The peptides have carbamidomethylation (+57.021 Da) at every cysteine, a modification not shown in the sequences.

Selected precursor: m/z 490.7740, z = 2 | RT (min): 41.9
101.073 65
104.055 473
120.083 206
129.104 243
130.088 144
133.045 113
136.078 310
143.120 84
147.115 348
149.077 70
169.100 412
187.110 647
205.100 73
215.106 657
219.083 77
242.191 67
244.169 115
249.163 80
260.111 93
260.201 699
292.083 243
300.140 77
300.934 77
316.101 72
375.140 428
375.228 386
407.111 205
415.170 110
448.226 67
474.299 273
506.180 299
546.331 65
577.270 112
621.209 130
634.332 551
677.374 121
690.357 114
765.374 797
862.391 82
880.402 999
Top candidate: FGVMASQLK - 0.99
Modified residues: none | Chemical formula: C44H73N11O12S | Monoisotopic mass: 979.5161 Da | Mass error: +17.7 ppm | Bonds covered: 5 of 8 | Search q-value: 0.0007 | Measured neutral mass: 979.533 Da | Residues whose order the peaks leave open: F1-G2, A5-Q7
Peak identities:
101.073 65 "immonium Q"
104.055 473 "immonium M"
120.083 206 "immonium F"
129.104 243 "y(1)-18"
130.088 144 "y(1)-17"
133.045 113 "unknown"
136.078 310 "unknown"
143.120 84 "unknown"
147.115 348 "y(1)"
149.077 70 "unknown"
169.100 412 "unknown"
187.110 647 "unknown"
205.100 73 "b(2)"
215.106 657 "unknown"
219.083 77 "unknown"
242.191 67 "y(2)-18"
244.169 115 "unknown"
249.163 80 "unknown"
260.111 93 "unknown"
260.201 699 "y(2)"
292.083 243 "unknown"
300.140 77 "unknown"
300.934 77 "unknown"
316.101 72 "unknown"
375.140 428 "unknown"
375.228 386 "unknown"
407.111 205 "unknown"
415.170 110 "unknown"
448.226 67 "unknown"
474.299 273 "unknown"
506.180 299 "unknown"
546.331 65 "y(5)"
577.270 112 "unknown"
621.209 130 "unknown"
634.332 551 "unknown"
677.374 121 "y(6)"
690.357 114 "unknown"
765.374 797 "unknown"
862.391 82 "unknown"
880.402 999 "unknown"
Another precursor seems to contribute: VDMCVDLK (2+, m/z 490.24): b(2) 215.106, y(3) 375.228, y(4) 474.299, b(4) 506.180, y(5) 634.332, y(6) 765.374, y(7) 880.402

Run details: Recorded for this sample: material: bacterial cells; medium: meat simulation medium; time: exponential growth phase. The protease used was trypsin. Fragment spectra were generated by HCD and measured on Q Exactive HF-X.